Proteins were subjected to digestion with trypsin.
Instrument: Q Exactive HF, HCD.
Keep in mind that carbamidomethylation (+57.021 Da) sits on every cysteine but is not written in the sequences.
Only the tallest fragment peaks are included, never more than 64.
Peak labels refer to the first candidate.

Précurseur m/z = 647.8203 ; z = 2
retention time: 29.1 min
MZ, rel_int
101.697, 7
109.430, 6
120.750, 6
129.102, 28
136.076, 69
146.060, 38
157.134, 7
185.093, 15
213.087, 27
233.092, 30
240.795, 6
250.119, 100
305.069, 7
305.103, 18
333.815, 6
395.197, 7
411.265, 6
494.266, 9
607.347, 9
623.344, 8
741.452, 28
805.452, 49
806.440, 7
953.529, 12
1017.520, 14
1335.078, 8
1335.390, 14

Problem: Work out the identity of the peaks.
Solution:
395.197: y3
494.266: y4
607.347: y5
805.452: y7
129.102: y1-18
741.452: y7-64
953.529: y9-64
250.119: a2
185.093: int PD-28
213.087: int PD
623.344: int PDPTLV
136.076: immonium Y

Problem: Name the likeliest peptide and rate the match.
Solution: NYPDPTLVM(+15.99)TK
Confidence in the match: 99%

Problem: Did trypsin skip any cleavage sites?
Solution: No, none.

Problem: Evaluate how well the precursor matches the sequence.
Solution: Error -1.1 ppm vs. calculated m/z 647.8210.